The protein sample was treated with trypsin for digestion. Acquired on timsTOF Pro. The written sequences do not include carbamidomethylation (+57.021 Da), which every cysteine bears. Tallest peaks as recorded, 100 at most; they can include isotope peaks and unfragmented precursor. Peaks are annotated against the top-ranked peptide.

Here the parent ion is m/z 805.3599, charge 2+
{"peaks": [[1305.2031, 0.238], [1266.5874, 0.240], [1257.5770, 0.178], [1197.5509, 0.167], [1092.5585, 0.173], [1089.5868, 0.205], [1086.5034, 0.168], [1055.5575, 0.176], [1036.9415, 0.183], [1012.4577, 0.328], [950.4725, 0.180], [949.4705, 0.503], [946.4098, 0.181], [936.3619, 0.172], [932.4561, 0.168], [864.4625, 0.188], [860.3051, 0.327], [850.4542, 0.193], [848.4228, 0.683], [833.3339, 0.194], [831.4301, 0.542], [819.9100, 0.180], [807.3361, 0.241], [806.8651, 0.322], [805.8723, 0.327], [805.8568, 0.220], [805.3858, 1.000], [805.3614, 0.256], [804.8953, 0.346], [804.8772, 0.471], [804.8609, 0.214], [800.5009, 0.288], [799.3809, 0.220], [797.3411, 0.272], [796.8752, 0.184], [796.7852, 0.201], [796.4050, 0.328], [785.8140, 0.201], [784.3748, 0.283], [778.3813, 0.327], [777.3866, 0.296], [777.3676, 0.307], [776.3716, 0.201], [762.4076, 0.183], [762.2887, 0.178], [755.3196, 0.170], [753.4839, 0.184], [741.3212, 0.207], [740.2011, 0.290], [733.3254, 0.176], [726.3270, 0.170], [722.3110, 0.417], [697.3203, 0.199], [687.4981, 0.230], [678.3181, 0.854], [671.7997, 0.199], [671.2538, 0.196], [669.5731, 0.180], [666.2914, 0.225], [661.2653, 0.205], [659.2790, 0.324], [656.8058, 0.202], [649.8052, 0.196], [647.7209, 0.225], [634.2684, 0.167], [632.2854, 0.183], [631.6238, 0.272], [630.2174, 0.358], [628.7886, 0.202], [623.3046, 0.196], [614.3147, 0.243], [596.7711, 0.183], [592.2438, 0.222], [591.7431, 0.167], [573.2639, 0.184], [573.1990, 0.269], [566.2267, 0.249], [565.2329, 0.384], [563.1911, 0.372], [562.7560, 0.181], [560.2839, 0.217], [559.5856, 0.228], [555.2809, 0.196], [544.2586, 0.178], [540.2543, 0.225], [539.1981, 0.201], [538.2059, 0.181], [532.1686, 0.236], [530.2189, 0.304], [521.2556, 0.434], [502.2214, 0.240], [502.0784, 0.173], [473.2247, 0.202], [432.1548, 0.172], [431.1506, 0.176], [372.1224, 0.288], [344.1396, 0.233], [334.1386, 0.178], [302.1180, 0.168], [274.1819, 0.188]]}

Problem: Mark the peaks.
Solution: {"344.14": "b(3)+", "530.22": "b(4)+", "565.23": "y(4)+", "661.27": "b(5)+", "678.32": "y(5)+", "777.39": "y(6)+", "805.36": "precursor++", "805.86": "precursor++ isotope", "833.33": "b(7)+", "848.42": "y(7)+", "949.47": "y(8)+", "950.47": "y(8)+ isotope", "1266.59": "y(10)+"}

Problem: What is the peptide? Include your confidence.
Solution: VEDWMTAVLNEM(ox)R (confidence 99%)

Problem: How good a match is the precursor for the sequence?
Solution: Calculated m/z 805.3711 implies an error of -13.9 ppm.

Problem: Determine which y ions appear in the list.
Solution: y4, y5, y6, y7, y8 and y10.

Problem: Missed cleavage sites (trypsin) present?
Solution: No missed cleavages.